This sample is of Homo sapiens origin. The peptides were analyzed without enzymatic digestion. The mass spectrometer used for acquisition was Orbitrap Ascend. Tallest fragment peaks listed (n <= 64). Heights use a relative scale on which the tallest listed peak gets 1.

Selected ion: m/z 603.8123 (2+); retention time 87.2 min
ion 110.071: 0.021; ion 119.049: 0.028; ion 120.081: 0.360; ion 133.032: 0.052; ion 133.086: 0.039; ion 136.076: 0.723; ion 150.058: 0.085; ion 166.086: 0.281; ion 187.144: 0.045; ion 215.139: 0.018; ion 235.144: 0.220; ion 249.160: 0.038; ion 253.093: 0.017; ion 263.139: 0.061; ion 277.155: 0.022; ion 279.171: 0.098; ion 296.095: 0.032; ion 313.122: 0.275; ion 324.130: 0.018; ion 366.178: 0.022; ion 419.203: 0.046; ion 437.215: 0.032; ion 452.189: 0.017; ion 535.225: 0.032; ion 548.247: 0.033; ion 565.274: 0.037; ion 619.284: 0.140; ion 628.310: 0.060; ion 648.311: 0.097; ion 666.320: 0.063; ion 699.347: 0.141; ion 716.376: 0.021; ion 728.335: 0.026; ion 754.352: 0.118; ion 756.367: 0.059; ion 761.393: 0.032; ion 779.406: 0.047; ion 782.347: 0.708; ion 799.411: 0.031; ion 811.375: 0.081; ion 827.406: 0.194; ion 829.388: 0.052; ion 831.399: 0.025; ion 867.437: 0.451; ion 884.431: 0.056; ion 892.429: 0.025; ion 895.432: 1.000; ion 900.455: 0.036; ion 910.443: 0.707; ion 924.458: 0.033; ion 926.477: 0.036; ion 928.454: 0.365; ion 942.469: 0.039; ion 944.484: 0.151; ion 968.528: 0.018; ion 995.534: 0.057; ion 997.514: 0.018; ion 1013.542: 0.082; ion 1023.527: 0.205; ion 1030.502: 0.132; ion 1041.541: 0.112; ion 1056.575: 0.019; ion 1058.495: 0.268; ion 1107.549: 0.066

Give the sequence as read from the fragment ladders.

A precursor at m/z 603.8123 with charge 2+ means a neutral mass of 1205.610 Da.

The y series goes from the C-terminus, and its starting value is water plus a proton (19.018):
y1 166.086: +147.068 = F
y2 279.171: +113.085 = L/I
y(n) 716.376: +437.205 = an unassigned stretch
y(n) 831.399: +115.023 = D
y(n) 944.484: +113.085 = L/I
y(n) 1107.549: +163.065 = Y
Step from the final y ion to the whole peptide (MH+): 99.07 = V

The b series is read from the N-terminus and starts from a proton (1.007):
b2 263.139: +262.132 = a gap consistent with V + Y
b(n) 628.310: +365.171 = an unassigned stretch
b(n) 699.347: +71.037 = A
b(n) 756.367: +57.020 = G
b(n) 827.406: +71.039 = A
b(n) 928.454: +101.048 = T
b(n) 1041.541: +113.087 = L/I
The whole peptide (MH+ - H2O) lies 147.07 above the last b ion, matching F

Joining the ladders at b 628.310 and y 716.376: 137.06 = H

The sequence assigned to this spectrum is VYLDHAGATLF, and its computed mass is 1205.608 Da. Note that the steps do not separate L from I.

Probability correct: 99%
What each peak is: imm(Y) = 136.076, b9-H2O = 910.443, b9 = 928.454, imm(F) = 120.081, y1 = 166.086, a2 = 235.144, b10-H2O = 1023.527, b8 = 827.406, y9 = 944.484, b6 = 699.347, b10 = 1041.541, y2 = 279.171, a10 = 1013.542, y10 = 1107.549, b2 = 263.139, b5 = 628.310, b7 = 756.367, internal-TL-CO = 187.144, internal-YL-CO = 249.160, y9-H2O = 926.477, a9 = 900.455, internal-LDHA = 437.215, a8 = 799.411, y8 = 831.399, internal-LDH = 366.178, internal-YL = 277.155, y7 = 716.376, imm(H) = 110.071, internal-TL = 215.139, internal-DHA = 324.130, internal-DH = 253.093
Probably mixed in: RFDEAYIYM, 2+, precursor 604.28. Ions: y1 = 150.058, y2 = 313.122, b3 = 419.203, b4 = 548.247, b5 = 619.284, b6 = 782.347, b7 = 895.432, b8 = 1058.495